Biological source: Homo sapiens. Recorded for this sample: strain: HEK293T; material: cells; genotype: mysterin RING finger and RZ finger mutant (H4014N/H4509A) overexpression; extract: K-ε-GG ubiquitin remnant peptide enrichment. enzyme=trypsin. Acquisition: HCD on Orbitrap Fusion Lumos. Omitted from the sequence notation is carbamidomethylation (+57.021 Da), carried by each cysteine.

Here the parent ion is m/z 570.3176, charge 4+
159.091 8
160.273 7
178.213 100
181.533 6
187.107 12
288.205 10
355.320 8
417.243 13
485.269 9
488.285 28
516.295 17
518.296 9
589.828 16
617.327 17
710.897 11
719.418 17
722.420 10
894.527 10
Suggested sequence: ERVPILWHFLQK[GG]EAELR
Match probability: 0.90
Monoisotopic mass: 2277.2382 Da | Error: +1.3 ppm | Intensity explained: 39% | Protein: E3 ubiquitin-protein ligase RNF213 (RNF213, Q63HN8) | Taxon: Homo sapiens
Ions assigned: 488.285 (y4+); 617.327 (y5+); 516.295 (b8++); 589.828 (b9++); 417.243 (y3+); 894.527 (b7+); 288.205 (y2+); 159.091 (imm W)